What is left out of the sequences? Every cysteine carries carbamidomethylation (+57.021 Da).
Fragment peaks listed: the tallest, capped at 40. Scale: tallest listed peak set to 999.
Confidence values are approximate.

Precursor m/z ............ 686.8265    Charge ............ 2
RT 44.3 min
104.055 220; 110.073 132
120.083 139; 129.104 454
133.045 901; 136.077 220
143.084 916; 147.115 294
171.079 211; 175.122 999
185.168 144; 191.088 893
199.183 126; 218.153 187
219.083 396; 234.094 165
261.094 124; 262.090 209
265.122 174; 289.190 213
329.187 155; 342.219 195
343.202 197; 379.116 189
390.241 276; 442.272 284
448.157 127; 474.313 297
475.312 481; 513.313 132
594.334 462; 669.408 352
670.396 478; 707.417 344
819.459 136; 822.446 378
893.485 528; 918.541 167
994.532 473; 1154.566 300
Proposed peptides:
1. SMCTADLGFTAAK - very strong
Modified residues: only the fixed ones | Formula: C57H93N15O20S2 | Calculated monoisotopic mass: 1371.6163 Da | Backbone bonds with an ion: 10 of 12 | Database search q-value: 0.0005 | Source protein: Serine--tRNA ligase (serS, A0A1D2L135) | Location: 321-333 | Specificity: one end was not made by the enzyme | Residues whose order the peaks leave open: S1-M2, G8-F9
Explained peaks:
104.06 → immonium M
120.08 → immonium F
129.10 → y1-H2O
133.05 → immonium C(cam)
143.08 → int AA
147.12 → y1
191.09 → a2
218.15 → y2
219.08 → b2
234.09 → int CT-CO
262.09 → int CT
289.19 → y3
379.12 → b3
390.24 → y4
448.16 → int CTAD
594.33 → y6
707.42 → y7
822.45 → y8
893.49 → y9
994.53 → y10
1154.57 → y11

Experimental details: Sample conditions: material: bacterial cells; medium: meat simulation medium; time: exponential growth phase. The digesting enzyme was trypsin. Spectra were recorded on Q Exactive HF-X using HCD fragmentation.